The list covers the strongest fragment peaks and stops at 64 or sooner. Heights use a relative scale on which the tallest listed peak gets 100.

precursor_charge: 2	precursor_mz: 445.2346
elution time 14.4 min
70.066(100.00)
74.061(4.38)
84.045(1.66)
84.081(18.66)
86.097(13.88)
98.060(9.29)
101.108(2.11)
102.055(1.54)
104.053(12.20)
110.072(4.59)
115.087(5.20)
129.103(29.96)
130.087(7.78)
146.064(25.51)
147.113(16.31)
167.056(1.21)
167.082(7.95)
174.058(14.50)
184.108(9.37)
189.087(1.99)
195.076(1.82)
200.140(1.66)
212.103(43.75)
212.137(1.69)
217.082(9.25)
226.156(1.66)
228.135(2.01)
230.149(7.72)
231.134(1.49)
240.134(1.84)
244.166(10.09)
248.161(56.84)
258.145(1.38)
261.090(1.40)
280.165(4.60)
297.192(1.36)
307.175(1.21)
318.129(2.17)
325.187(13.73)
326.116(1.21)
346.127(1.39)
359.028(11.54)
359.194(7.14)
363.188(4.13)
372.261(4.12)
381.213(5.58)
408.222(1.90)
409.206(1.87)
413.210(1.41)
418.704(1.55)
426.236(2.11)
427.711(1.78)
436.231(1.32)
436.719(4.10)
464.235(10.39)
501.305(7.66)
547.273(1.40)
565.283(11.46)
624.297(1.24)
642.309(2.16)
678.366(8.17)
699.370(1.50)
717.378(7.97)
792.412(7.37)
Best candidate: PNLTTDTK [99%]
Explained intensity: 72% | Backbone bonds with an ion: 7 of 7 | Protein match: Lysine-specific demethylase 5B (KDM5B, Q9UGL1) | Location: 197-204 | Protein's organism: Homo sapiens | Neutral mass: 888.455 Da
Identified fragments: 147.113 = y1; 248.161 = y2; 363.188 = y3; 464.235 = y4; 565.283 = y5; 678.366 = y6; 792.412 = y7; 212.103 = b2; 325.187 = b3; 426.236 = b4; 642.309 = b6; 129.103 = y1-H2O; 130.087 = y1-NH3; 230.149 = y2-H2O; 231.134 = y2-NH3; 547.273 = y5-H2O; 195.076 = b2-NH3; 307.175 = b3-H2O; 408.222 = b4-H2O; 409.206 = b4-NH3; 624.297 = b6-H2O; 184.108 = a2; 297.192 = a3; 436.231 = p-H2O 2+; 436.719 = p-NH3 2+; 189.087 = internal TD-CO; 200.140 = internal NL-CO; 217.082 = internal TD; 228.135 = internal NL; 318.129 = internal TTD; 70.066 = imm(P); 74.061 = imm(T); 84.081 = imm(K-NH3); 86.097 = imm(L/I); 101.108 = imm(K)

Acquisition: The sample originates from Homo sapiens. Conditions of this sample: strain: U2OS; treatment: hydroxyurea; time: 24 h; extract: His10-SUMO-2 conjugate purification (denaturing). Enzymatic digestion was performed using trypsin. Fragmentation was carried out by HCD.